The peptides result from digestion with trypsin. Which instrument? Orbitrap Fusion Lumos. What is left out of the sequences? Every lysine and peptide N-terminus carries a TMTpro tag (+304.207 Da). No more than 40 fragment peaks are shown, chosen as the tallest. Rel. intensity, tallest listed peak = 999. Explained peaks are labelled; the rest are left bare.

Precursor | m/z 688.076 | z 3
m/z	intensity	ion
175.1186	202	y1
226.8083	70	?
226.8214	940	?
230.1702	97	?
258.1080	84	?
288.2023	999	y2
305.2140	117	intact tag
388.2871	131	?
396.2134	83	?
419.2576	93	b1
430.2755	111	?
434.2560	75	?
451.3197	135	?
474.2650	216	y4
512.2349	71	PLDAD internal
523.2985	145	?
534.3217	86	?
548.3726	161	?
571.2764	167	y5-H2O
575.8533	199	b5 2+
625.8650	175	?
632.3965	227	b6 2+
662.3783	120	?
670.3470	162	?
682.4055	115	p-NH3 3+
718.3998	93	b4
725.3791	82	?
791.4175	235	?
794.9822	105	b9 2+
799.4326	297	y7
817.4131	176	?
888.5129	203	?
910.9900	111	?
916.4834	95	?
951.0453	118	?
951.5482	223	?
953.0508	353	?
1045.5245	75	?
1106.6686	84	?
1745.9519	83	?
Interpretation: NALDKIPLDADLR
Probability: 0.99
Modified residues: only the fixed ones; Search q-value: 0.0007; Precursor neutral mass: 2061.206 Da; Residues the ladder does not order: A2-D4, P7-D9, A10-D11